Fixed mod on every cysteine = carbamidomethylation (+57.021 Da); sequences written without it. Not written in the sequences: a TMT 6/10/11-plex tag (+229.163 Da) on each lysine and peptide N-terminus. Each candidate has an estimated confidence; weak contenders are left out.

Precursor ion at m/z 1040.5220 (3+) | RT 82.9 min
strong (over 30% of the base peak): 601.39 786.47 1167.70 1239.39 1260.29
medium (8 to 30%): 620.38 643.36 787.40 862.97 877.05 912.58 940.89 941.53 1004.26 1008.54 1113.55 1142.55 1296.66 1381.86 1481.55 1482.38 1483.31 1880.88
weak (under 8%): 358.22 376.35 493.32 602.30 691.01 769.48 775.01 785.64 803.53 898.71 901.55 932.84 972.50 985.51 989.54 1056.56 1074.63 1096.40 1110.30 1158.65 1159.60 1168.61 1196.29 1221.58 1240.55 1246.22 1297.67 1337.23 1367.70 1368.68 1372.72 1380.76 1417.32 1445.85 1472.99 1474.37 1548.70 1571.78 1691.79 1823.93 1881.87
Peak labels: 376.35 y1 +K, 601.39 y4 +PGA, 786.47 y6 +GQ, 901.55 y7 +D, 972.50 y8 +A, 1142.55 y10 +P(+15.99)G, 620.38 y11++ +P, 1296.66 y12 +G, 1367.70 y13 +A, 1571.78 y15 +GF, 1004.26 y20++, 1239.39 y25++, 1381.86 y28++ +P(+15.99)GD, 1417.32 y29++ +A, 643.36 b5, 985.51 b8 +RGE, 493.32 b8++, 1056.56 b9 +A, 1113.55 b10 +G, 1380.76 b13 +PP(+15.99)G, 691.01 b13++, 1548.70 b15 +PA, 775.01 b15++, 803.53 b16++ +G, 877.05 b17++ +F, 1823.93 b18 +A, 912.58 b18++, 1880.88 b19 +G, 940.89 b19++, 989.54 b20++ +P, 1074.63 b22++ +P(+15.99)G, 1110.30 b23++ +A, 1167.70 b24++ +D, 1196.29 b25++ +G, 1260.29 b26++ +Q, 1337.23 b28++ +PG, 769.48 y6-NH3, 1221.58 y11-H2O, 1158.65 b24-H2O++, 602.30 y4 isotope, 787.40 y6 isotope, 1297.67 y12 isotope, 1368.68 y13 isotope, 1881.87 b19 isotope
What it could be:
1) GAP(+15.99)GDRGEAGPP(+15.99)GPAGFAGPP(+15.99)GADGQPGAK (favoured)

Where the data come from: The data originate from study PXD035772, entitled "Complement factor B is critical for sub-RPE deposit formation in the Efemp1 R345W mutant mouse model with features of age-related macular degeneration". This one is from Mus musculus. Cleavage enzyme: trypsin. MS instrument: Orbitrap Fusion Lumos | fragmentation: CID. Expect fragment mass errors of up to 0.5 m/z.